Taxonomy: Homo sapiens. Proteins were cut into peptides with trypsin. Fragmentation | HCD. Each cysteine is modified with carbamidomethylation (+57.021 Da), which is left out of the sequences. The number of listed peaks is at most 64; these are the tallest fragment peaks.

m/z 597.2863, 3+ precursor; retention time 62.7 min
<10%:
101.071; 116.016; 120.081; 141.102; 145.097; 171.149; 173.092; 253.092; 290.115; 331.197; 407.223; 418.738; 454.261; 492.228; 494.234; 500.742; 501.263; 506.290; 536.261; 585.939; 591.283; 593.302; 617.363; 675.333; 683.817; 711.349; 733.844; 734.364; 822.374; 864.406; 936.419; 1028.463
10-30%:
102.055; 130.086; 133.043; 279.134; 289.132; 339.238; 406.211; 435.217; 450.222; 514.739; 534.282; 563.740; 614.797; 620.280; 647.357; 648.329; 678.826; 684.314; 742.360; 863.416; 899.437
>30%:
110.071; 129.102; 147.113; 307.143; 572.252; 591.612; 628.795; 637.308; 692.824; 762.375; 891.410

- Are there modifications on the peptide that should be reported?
  No, none to report.

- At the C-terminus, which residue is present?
  Lysine, symbol K.

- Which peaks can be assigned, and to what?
  147.11 [y1]; 307.14 [y2]; 406.21 [y3]; 647.36 [y5]; 899.44 [y7]; 450.22 [y7++]; 435.22 [b3]; 534.28 [b4]; 648.33 [b5]; 762.38 [b6]; 891.41 [b7]; 1028.46 [b8]; 514.74 [b8++]; 572.25 [b9++]; 628.80 [b10++]; 692.82 [b11++]; 742.36 [b12++]; 822.37 [b13++]; 129.10 [y1-H2O]; 130.09 [y1-NH3]; 289.13 [y2-H2O]; 290.12 [y2-NH3]; 563.74 [b9-NH3++]; 620.28 [b10-NH3++]; 683.82 [b11-H2O++]; 684.31 [b11-NH3++]; 733.84 [b12-NH3++]; 407.22 [a3]; 506.29 [a4]; 863.42 [a7]; 591.28 [precursor-H2O+++]; 591.61 [precursor-NH3+++]; 253.09 [int(HD)]; 492.23 [int(MFVN)]; 494.23 [int(HDLQ)]; 101.07 [imm Q]; 102.06 [imm E]; 110.07 [imm H]; 120.08 [imm F]; 133.04 [imm C(cam)]

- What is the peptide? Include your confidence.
  RMFVNNEHDLQVCK
Reliability: very strong
Could also be: none found